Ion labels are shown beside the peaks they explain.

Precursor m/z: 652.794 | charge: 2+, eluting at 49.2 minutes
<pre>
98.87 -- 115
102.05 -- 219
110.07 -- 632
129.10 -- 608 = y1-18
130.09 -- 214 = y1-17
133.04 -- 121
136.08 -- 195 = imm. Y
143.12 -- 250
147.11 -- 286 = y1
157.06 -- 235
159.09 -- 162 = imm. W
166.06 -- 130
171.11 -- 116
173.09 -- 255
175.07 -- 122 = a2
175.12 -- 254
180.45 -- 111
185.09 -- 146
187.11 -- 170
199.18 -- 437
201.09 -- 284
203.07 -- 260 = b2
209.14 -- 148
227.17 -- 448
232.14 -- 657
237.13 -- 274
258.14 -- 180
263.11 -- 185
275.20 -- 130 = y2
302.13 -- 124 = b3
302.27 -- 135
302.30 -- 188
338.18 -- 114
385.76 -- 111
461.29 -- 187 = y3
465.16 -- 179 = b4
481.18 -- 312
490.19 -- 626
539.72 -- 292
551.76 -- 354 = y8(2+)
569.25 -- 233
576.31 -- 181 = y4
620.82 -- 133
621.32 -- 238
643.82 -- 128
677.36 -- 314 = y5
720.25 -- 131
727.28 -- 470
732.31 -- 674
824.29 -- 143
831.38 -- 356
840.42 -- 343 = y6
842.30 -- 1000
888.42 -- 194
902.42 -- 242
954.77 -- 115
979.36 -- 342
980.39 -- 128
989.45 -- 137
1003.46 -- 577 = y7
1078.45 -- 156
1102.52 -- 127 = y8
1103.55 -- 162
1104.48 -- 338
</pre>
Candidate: SDVM[Dioxidation]YTDWKK
Posterior probability: 0.90
Other possibilities: none found
Modified residues: dioxidation on M4
Molecular formula: C57H85N13O20S
Calculated mass: 1303.5755 Da
Explained intensity: 26%
Source protein: Alpha-1-acid glycoprotein 2 (ORM2, P19652)
Protein's organism: Homo sapiens

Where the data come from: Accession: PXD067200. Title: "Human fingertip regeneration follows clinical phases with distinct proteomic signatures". Sample species: Homo sapiens. Sample details: material: wound fluid; clinical group: fingertip amputation wound; treatment: silicone finger cap. Proteins were proteolysed with trypsin. The spectra were recorded on Q Exactive HF.